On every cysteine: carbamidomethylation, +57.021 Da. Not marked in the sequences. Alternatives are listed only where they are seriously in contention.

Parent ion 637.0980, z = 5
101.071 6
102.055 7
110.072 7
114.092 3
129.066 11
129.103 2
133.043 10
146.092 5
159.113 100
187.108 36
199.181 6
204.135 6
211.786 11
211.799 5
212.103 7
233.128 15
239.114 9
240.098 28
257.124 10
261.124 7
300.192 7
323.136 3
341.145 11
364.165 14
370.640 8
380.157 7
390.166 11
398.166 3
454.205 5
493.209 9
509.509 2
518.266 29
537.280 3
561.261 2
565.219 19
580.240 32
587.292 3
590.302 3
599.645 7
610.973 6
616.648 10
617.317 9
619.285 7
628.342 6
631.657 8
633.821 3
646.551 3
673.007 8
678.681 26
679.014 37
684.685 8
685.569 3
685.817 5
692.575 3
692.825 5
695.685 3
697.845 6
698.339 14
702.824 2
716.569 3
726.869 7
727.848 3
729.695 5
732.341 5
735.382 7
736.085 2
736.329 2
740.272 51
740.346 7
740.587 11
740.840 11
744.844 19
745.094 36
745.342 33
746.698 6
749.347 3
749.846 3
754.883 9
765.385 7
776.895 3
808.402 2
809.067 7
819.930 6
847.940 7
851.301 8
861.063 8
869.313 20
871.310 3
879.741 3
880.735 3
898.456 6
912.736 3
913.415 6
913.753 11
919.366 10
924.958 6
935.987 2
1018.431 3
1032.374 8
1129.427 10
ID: [+43.0058]-SQSCHLIKHRRLHIGEGPYECSECGK
Reliability: 90%
Mass error: -7.1 ppm | Intensity explained: 27% | Protein's organism: Homo sapiens | Observed mass: 3180.454 Da
Assigned peaks: {"imm(Q)": 101.071, "imm(E)": 102.055, "imm(H)": 110.072, "y1-H2O": 129.103, "imm(C(cam))": 133.043, "y2-NH3": 187.108, "y2": 204.135, "internal-GEGP": 341.145, "y3": 364.165, "y6 2+": 370.640, "internal-PYE": 390.166, "y4": 493.209, "y9 2+": 565.219, "y5": 580.240, "y6": 740.272, "y7-H2O": 851.301, "y7": 869.313, "y8": 1032.374, "y9": 1129.427}

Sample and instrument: Sampled organism(s): Homo sapiens. Recorded for this sample: strain: U2OS; material: cells; method: Q Exactive HF; fraction: F3. Ions fragmented via HCD.